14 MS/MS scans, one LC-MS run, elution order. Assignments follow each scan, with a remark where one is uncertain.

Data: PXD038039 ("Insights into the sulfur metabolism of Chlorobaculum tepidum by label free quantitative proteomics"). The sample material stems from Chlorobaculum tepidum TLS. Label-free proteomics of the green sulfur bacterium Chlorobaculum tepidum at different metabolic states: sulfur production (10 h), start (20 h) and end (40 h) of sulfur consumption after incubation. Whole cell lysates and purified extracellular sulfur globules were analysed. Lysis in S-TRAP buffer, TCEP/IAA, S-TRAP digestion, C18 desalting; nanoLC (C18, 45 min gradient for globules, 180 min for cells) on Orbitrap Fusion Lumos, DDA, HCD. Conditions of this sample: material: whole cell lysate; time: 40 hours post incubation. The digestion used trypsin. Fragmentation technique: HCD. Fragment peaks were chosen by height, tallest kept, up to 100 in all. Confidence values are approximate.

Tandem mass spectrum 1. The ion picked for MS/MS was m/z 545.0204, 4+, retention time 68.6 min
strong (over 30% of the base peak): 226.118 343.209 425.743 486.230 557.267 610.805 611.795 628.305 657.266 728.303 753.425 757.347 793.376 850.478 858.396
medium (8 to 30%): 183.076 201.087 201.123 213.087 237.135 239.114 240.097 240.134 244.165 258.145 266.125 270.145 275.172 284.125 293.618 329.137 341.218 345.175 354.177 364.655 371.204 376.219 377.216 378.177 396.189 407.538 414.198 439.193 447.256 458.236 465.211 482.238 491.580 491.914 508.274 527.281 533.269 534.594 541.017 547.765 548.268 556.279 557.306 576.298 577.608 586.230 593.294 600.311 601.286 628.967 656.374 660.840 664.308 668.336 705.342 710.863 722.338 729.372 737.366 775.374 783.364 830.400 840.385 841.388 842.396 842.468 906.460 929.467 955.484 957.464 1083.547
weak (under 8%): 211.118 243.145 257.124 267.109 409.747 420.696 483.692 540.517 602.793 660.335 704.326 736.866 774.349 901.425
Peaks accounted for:
* 275.172 = y2+ +QK
* 376.219 = y3+ +T
* 447.256 = y4+ +A
* 576.298 = y5+ +E
* 705.342 = y6+ +E
* 842.396 = y7+ +H
* 955.484 = y8+ +I
* 1083.547 = y9+ +Q
* 610.805 = y10++ +H
* 407.538 = y10+++
* 660.335 = y11++ +V
* 710.863 = y12++ +T
* 486.230 = b4+
* 557.267 = b5+ +A
* 628.305 = b6+ +A
* 757.347 = b7+ +E
* 858.396 = b8+ +T
* 957.464 = b9+ +V
* 547.765 = b10++ +H
* 611.795 = b11++ +Q
* 668.336 = b12++ +I
* 736.866 = b13++ +H
* 491.580 = b13+++
* 534.594 = b14+++ +E
* 577.608 = b15+++ +E
* 901.425 = b16++ +A
* 601.286 = b16+++
* 258.145 = y2-NH3+
* 533.269 = y9-H2O++
* 211.118 = b2-NH3+
* 840.385 = b8-H2O+
* 420.696 = b8-H2O++
* 602.793 = b11-H2O++
* 458.236 = a4+
* 600.311 = a6+
* 830.400 = a8+
* 929.467 = a9+
* 540.517 = p-H2O++++
* 491.914 = b13+++ iso1
* 548.268 = b10++ iso1
* 737.366 = b13++ iso1
Best match: AREEAAETVHQIHEEATQK (confidence 0.99)

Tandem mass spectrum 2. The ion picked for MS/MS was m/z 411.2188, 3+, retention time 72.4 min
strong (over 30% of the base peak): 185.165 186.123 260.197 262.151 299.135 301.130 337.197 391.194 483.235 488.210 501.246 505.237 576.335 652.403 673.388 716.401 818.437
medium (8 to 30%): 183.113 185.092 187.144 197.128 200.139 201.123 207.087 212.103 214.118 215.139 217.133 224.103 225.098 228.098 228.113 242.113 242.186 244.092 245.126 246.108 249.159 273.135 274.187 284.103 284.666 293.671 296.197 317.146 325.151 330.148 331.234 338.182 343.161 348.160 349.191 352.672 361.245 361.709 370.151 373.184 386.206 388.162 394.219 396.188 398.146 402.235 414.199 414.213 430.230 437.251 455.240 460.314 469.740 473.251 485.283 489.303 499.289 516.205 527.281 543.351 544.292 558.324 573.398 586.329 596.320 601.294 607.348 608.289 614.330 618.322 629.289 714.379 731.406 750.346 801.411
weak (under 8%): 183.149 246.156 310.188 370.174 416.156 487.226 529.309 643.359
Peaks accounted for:
* 262.151 = y2+ +SR
* 391.194 = y3+ +E
* 505.237 = y4+ +N
* 618.322 = y5+ +L
* 731.406 = y6+ +I
* 818.437 = y7+ +S
* 414.213 = b3+ +IYH
* 501.246 = b4+ +S
* 614.330 = b5+ +I
* 245.126 = y2-NH3+
* 373.184 = y3-H2O+
* 487.226 = y4-H2O+
* 488.210 = y4-NH3+
* 601.294 = y5-NH3+
* 714.379 = y6-NH3+
* 801.411 = y7-NH3+
* 469.740 = y8-NH3++
* 483.235 = b4-H2O+
* 596.320 = b5-H2O+
* 249.159 = a2+
* 473.251 = a4+
* 338.182 = internal-HSI
* 370.151 = internal-YHS-H2O
* 388.162 = internal-YHS
Best match: IYHSILNESR (confidence 0.99)

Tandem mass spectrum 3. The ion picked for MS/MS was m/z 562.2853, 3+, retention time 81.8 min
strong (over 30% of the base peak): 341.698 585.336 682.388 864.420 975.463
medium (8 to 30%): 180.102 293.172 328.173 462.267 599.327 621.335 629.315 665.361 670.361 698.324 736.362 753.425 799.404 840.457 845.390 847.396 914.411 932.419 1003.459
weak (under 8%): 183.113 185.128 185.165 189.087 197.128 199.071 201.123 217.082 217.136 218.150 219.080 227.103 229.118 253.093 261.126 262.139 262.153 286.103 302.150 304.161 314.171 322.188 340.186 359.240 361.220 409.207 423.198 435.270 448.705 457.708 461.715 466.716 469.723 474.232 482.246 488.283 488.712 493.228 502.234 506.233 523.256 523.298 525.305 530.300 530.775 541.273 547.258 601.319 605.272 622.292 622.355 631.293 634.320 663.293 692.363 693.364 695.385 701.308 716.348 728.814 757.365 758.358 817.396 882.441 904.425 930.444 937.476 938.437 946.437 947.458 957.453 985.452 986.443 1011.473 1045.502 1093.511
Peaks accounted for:
* 359.240 = y3+ +LAR
* 488.283 = y4+ +E
* 585.336 = y5+ +P
* 293.172 = y5++
* 682.388 = y6+ +P
* 341.698 = y6++
* 753.425 = y7+ +A
* 840.457 = y8+ +S
* 328.173 = b3+ +GNR
* 482.246 = b5+ +PG
* 629.315 = b6+ +F
* 716.348 = b7+ +S
* 845.390 = b8+ +E
* 423.198 = b8++
* 932.419 = b9+ +S
* 466.716 = b9++
* 1003.459 = b10+ +A
* 502.234 = b10++
* 665.361 = y6-NH3+
* 914.411 = b9-H2O+
* 457.708 = b9-H2O++
* 985.452 = b10-H2O+
* 493.228 = b10-H2O++
* 601.319 = a6+
* 817.396 = a8+
* 904.425 = a9+
* 975.463 = a10+
* 185.128 = internal-LA
* 189.087 = internal-SE-CO
* 199.071 = internal-SE-H2O
* 217.082 = internal-SE
* 227.103 = internal-PE
* 302.150 = internal-PGF
* 314.171 = internal-ELA
* 340.186 = internal-PEL
Best match: GNRPGFSESAPPELAR (confidence 0.99)
Probable second peptide in the scan: IDMSEYM(+15.99)EAHTVSR [z=3] - b2+ 229.118, y2+ 262.153, y3+ 361.220, y4+ 462.267, y5+ 599.327, y6+ 670.361, y7+ 799.404, y8+ 946.437

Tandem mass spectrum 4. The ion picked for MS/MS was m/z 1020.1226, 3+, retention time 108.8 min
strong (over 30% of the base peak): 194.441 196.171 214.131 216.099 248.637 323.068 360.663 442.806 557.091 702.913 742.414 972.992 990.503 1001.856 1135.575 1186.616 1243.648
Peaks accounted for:
* 990.503 = y8+
* 1186.616 = y10+ +PV
* 1243.648 = y11+ +G
* 216.099 = b2+ +TN
Best match: TNMDEFAM(+15.99)GSSNENSAIGPVPNPYDKTR (confidence 0.40); TNM(+15.99)DEFAMGSSNENSAIGPVPNPYDKTR (confidence 0.20)
The fragments leave the site open.

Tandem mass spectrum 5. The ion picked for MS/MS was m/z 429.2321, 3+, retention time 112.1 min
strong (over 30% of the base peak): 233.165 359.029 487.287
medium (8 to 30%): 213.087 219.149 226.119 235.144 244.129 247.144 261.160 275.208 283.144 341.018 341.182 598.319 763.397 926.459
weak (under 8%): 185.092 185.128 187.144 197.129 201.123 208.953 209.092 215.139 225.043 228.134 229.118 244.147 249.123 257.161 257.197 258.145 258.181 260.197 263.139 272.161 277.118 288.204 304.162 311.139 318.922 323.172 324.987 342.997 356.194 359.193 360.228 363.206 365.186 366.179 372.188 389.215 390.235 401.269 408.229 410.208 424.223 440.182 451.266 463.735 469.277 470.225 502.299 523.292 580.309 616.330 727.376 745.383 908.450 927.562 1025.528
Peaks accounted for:
* 275.208 = y2+ +KK
* 390.235 = y3+ +D
* 487.287 = y4+ +P
* 244.147 = y4++
* 616.330 = y5+ +E
* 763.397 = y6+ +F
* 926.459 = y7+ +Y
* 463.735 = y7++
* 1025.528 = y8+ +V
* 261.160 = b2+ +LF
* 360.228 = b3+ +V
* 523.292 = b4+ +Y
* 257.197 = y2-H2O+
* 258.181 = y2-NH3+
* 469.277 = y4-H2O+
* 235.144 = y4-H2O++
* 598.319 = y5-H2O+
* 745.383 = y6-H2O+
* 908.450 = y7-H2O+
* 233.165 = a2+
* 185.092 = internal-PD-CO
* 213.087 = internal-PD
* 219.149 = internal-FV-CO
* 244.129 = internal-DK
* 247.144 = internal-FV
* 249.123 = internal-FE-CO
* 263.139 = internal-VY
* 277.118 = internal-FE
* 283.144 = internal-YF-CO
* 311.139 = internal-YF
* 341.182 = internal-PDK
* 410.208 = internal-FVY
* 440.182 = internal-YFE
* 470.225 = internal-EPDK
Best match: LFVYFEPDKK (confidence 0.99)

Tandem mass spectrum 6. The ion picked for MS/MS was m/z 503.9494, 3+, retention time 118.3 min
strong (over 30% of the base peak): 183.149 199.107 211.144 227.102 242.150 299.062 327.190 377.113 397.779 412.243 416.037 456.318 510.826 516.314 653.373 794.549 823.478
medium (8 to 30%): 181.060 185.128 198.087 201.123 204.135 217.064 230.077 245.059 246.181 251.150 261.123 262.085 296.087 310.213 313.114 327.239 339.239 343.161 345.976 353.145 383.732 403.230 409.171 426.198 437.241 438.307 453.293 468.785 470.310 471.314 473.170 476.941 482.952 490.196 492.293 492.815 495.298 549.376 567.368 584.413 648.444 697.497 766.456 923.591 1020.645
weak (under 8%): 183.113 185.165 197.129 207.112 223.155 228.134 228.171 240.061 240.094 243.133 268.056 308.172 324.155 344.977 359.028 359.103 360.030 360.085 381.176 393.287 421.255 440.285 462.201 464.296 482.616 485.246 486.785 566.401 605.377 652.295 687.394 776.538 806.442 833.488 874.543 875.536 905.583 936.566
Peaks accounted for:
* 246.181 = y2+ +VK
* 456.318 = y4+ +PL
* 584.413 = y5+ +K
* 697.497 = y6+ +L
* 794.549 = y7+ +P
* 397.779 = y7++
* 923.591 = y8+ +E
* 1020.645 = y9+ +P
* 510.826 = y9++
* 567.368 = y10++ +L
* 262.085 = b2+ +M(+15.99)N
* 377.113 = b3+ +D
* 490.196 = b4+ +L
* 228.171 = y2-H2O+
* 438.307 = y4-H2O+
* 905.583 = y8-H2O+
* 453.293 = y8-H2O++
* 198.087 = b2-CH4SO+
* 245.059 = b2-NH3+
* 313.114 = b3-CH4SO+
* 359.103 = b3-H2O+
* 360.085 = b3-NH3+
* 426.198 = b4-CH4SO+
* 473.170 = b4-NH3+
* 652.295 = b6-CH4SO+
* 462.201 = a4+
* 482.616 = p-CH4SO+++
* 310.213 = internal-PLV
* 324.155 = internal-PEP
* 339.239 = internal-PLK
* 343.161 = internal-NDL
* 437.241 = internal-LPEP
* 549.376 = internal-PLKPL
* 648.444 = internal-PLKPLV
* 482.952 = p-CH4SO+++ iso1
Best match: M(+15.99)NDLPEPLKPLVK (confidence 0.99)

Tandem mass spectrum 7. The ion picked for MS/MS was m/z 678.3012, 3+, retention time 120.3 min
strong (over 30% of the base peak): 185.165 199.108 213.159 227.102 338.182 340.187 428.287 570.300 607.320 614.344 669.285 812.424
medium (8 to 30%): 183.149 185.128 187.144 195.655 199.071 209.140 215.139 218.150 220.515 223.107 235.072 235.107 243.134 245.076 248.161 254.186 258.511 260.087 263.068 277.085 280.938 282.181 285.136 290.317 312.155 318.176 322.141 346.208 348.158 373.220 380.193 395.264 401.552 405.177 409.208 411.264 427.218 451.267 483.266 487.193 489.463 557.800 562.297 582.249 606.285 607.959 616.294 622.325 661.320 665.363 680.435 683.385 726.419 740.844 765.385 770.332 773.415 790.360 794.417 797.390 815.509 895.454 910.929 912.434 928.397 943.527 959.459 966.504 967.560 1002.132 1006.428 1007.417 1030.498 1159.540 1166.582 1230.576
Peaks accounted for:
* 338.182 = y2+ +YR
* 582.249 = y4+ +ED
* 669.285 = y5+ +S
* 770.332 = y6+ +T
* 928.397 = y8+ +GT
* 260.087 = b3+ +SDG
* 1006.428 = b9+
Best match: SDGFLHFSDVGTTSEDYR (confidence 0.90)
Probable second peptide in the scan: VIPEISYAEAM(+15.99)ELSHAGAK [z=3] - b2+ 213.159, y2+ 218.150, y4+ 346.208, y5+ 483.266, y6+ 570.300, y7+ 683.385, y8+ 812.424, y9+ 959.459, y10+ 1030.498, y11+ 1159.540, y12+ 1230.576

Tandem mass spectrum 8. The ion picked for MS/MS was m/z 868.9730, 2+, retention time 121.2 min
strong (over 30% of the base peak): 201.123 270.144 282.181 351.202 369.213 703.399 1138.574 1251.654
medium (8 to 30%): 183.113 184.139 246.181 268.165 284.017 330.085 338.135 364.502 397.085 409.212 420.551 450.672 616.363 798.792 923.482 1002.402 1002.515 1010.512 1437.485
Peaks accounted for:
* 246.181 = y2+ +VK
* 616.363 = y6+
* 703.399 = y7+ +S
* 923.482 = y9+ +GY
* 1010.512 = y10+ +S
* 1138.574 = y12+ +GA
* 1251.654 = y13+ +I
* 201.123 = b2+ +VT
* 183.113 = b2-H2O+
* 282.181 = b3-H2O+
* 369.213 = b4-H2O+
Best match: VTVSVIGASGYSGAELVK (confidence 0.90)

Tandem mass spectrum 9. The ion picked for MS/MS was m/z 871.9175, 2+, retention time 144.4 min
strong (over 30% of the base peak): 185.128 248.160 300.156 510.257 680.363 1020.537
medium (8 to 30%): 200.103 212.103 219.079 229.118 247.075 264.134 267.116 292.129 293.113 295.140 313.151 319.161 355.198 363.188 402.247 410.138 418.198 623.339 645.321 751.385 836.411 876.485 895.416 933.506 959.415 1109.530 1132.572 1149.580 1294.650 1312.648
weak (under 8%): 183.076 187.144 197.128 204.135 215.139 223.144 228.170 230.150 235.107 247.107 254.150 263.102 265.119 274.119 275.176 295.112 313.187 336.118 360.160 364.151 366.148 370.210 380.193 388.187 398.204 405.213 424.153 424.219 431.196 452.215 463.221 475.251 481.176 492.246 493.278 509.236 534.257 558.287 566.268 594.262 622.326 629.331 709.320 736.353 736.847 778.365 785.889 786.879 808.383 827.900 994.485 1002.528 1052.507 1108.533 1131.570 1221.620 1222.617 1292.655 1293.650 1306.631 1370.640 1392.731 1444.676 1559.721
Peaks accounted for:
* 248.160 = y2+ +TK
* 363.188 = y3+ +D
* 510.257 = y4+ +F
* 623.339 = y5+ +L
* 680.363 = y6+ +G
* 876.485 = y8+ +PV
* 933.506 = y9+ +G
* 1020.537 = y10+ +S
* 1149.580 = y11+ +E
* 1312.648 = y12+ +Y
* 185.128 = b2+ +AL
* 300.156 = b3+ +D
* 431.196 = b4+ +M
* 594.262 = b5+ +Y
* 230.150 = y2-H2O+
* 492.246 = y4-H2O+
* 1002.528 = y10-H2O+
* 1131.570 = y11-H2O+
* 566.268 = a5+
* 197.128 = internal-PV
* 219.079 = internal-DM-CO
* 229.118 = internal-LD
* 235.107 = internal-FD-CO
* 247.075 = internal-DM
* 254.150 = internal-GPV
* 263.102 = internal-FD
* 265.119 = internal-YE-CO
* 267.116 = internal-MY-CO
* 293.113 = internal-YE
* 295.112 = internal-MY
* 360.160 = internal-LDM
* 364.151 = internal-FDT
* 410.138 = internal-DMY
* 424.153 = internal-MYE
* 629.331 = internal-PVGLFD
* 1132.572 = y11-H2O+ iso1
Best match: ALDMYESGPVGLFDTK (confidence 0.99)
Probable second peptide in the scan: AQQLQDTAAMYVALGGGWPHDGVAR [z=3] - b2+ 200.103, y4+ 402.247, y7+ 751.385, y9+ 994.485, y11+ 1108.533, y12+ 1221.620, y13+ 1292.655

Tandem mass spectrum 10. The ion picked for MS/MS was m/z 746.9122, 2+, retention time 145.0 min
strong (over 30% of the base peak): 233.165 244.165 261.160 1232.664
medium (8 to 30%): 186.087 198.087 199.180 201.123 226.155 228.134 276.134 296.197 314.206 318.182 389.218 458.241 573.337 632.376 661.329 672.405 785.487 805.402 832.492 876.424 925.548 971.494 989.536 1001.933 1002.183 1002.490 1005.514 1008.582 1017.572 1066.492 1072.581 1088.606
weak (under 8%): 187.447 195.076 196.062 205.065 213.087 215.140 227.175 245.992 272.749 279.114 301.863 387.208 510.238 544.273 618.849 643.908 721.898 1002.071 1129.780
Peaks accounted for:
* 244.165 = y2+ +PK
* 632.376 = y6+
* 832.492 = y8+ +SL
* 1017.572 = y10+ +GQ
* 1088.606 = y11+ +A
* 1232.664 = y13+ +GS
* 261.160 = b2+ +FI
* 318.182 = b3+ +G
* 661.329 = b7+
* 226.155 = y2-H2O+
* 458.241 = b5-H2O+
* 971.494 = b11-H2O+
* 233.165 = a2+
* 186.087 = internal-GQ
* 201.123 = internal-SL
* 276.134 = internal-GAF
* 389.218 = internal-LGAF
Best match: FIGSAGQSLGAFIPK (confidence 0.99)

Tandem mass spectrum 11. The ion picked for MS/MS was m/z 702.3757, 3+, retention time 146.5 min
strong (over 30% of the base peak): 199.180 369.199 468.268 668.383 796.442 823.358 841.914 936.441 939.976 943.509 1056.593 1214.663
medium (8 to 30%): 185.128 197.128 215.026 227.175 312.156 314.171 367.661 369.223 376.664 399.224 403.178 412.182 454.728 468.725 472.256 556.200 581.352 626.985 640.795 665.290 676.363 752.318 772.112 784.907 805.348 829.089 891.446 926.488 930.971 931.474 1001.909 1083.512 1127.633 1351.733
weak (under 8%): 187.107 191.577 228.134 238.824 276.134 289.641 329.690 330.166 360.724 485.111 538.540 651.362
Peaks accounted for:
* 369.199 = y3+ +GHR
* 468.268 = y4+ +V
* 581.352 = y5+ +L
* 668.383 = y6+ +S
* 796.442 = y7+ +Q
* 943.509 = y8+ +F
* 472.256 = y8++
* 1056.593 = y9+ +I
* 1127.633 = y10+ +A
* 1214.663 = y11+ +S
* 1351.733 = y12+ +H
* 676.363 = y12++
* 841.914 = y15++ +DSE
* 939.976 = y17++ +PV
* 626.985 = y17+++
* 227.175 = b2+ +LL
* 651.362 = y6-NH3+
* 926.488 = y8-NH3+
* 930.971 = y17-H2O++
* 199.180 = a2+
* 185.128 = internal-AI
* 197.128 = internal-PV
* 276.134 = internal-FQ
* 312.156 = internal-PVD
* 665.290 = internal-PVDSEH
* 931.474 = y17-H2O++ iso1
Best match: LLPVDSEHSAIFQSLVGHR (confidence 0.99)

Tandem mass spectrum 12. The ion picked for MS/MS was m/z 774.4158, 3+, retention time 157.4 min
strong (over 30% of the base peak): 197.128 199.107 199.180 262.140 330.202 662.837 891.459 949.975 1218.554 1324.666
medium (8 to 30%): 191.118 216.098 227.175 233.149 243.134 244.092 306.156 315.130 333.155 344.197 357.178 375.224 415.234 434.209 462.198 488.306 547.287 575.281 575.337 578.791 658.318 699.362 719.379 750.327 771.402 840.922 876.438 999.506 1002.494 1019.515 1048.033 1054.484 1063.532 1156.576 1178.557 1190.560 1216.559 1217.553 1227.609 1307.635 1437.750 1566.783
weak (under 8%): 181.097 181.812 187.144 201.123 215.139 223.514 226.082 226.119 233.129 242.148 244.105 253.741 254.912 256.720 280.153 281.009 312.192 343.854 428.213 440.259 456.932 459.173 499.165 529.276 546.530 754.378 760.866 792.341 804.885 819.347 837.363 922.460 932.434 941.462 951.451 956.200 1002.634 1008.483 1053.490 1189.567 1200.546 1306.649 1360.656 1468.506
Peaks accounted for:
* 262.140 = y2+ +DK
* 375.224 = y3+ +I
* 488.306 = y4+ +L
* 575.337 = y5+ +S
* 891.459 = y8+ +GMQ
* 1019.515 = y9+ +Q
* 1156.576 = y10+ +H
* 578.791 = y10++
* 1227.609 = y11+ +A
* 1324.666 = y12+ +P
* 662.837 = y12++
* 1437.750 = y13+ +L
* 719.379 = y13++
* 1566.783 = y14+ +E
* 840.922 = y15++ +N
* 876.438 = y16++ +A
* 949.975 = y17++ +F
* 999.506 = y18++ +V
* 1048.033 = y19++ +P
* 227.175 = b2+ +LL
* 1002.494 = y9-NH3+
* 1306.649 = y12-H2O+
* 1307.635 = y12-NH3+
* 941.462 = y17-NH3++
* 199.180 = a2+
* 197.128 = internal-PV
* 201.123 = internal-SL
* 215.139 = internal-EL-CO
* 216.098 = internal-QS
* 226.082 = internal-NE-H2O
* 243.134 = internal-EL
* 244.092 = internal-NE
* 306.156 = internal-PAH
* 315.130 = internal-ANE
* 333.155 = internal-FAN
* 344.197 = internal-PVF
* 357.178 = internal-NEL
* 415.234 = internal-PVFA
* 428.213 = internal-ANEL
* 462.198 = internal-FANE
* 529.276 = internal-PVFAN
* 658.318 = internal-PVFANE
Best match: LLPVFANELPAHQGMQSLIDK (confidence 0.99)

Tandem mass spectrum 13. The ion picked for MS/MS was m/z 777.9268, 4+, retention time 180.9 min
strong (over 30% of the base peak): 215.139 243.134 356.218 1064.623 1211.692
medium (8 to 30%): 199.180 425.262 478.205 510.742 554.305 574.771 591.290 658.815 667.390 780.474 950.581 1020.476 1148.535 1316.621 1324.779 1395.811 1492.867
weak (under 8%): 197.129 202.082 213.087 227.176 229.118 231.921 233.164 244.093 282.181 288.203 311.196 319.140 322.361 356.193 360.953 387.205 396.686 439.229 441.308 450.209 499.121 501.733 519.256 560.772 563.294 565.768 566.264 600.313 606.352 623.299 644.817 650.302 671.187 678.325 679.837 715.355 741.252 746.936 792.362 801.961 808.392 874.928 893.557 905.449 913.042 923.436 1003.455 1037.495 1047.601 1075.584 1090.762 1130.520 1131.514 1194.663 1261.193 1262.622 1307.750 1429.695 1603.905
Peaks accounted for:
* 288.203 = y2+ +LR
* 425.262 = y3+ +H
* 554.305 = y4+ +E
* 667.390 = y5+ +L
* 780.474 = y6+ +L
* 893.557 = y7+ +I
* 950.581 = y8+ +G
* 1064.623 = y9+ +N
* 1211.692 = y10+ +F
* 606.352 = y10++
* 1324.779 = y11+ +I
* 1395.811 = y12+ +A
* 1492.867 = y13+ +P
* 746.936 = y13++
* 243.134 = b2+ +LE
* 356.218 = b3+ +L
* 1047.601 = y9-NH3+
* 1194.663 = y10-NH3+
* 1307.750 = y11-NH3+
* 1603.905 = y14-NH3+
* 801.961 = y14-H2O++
* 215.139 = a2+
* 199.180 = internal-LI-CO
* 202.082 = internal-SN
* 213.087 = internal-PD
* 227.176 = internal-LI
* 229.118 = internal-LD
* 244.093 = internal-DQ
* 282.181 = internal-PAI
* 319.140 = internal-FNG
* 478.205 = internal-PDAGH
* 591.290 = internal-PDAGHL
* 600.313 = internal-PAIFNG
Best match: LELIPDAGHLSNLDQPAIFNGILLEHLR (confidence 0.99)

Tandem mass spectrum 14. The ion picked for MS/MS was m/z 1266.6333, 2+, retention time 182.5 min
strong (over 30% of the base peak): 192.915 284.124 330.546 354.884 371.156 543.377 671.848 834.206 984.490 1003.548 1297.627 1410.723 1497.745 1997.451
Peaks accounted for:
* 984.490 = b9+
* 1297.627 = b12+ +EAL
* 1410.723 = b13+ +L
* 1497.745 = b14+ +S
* 284.124 = internal-PAD
* 371.156 = internal-SPAD
Best match: MKLDNPADVEALLSPADYSALIGE (confidence 0.60)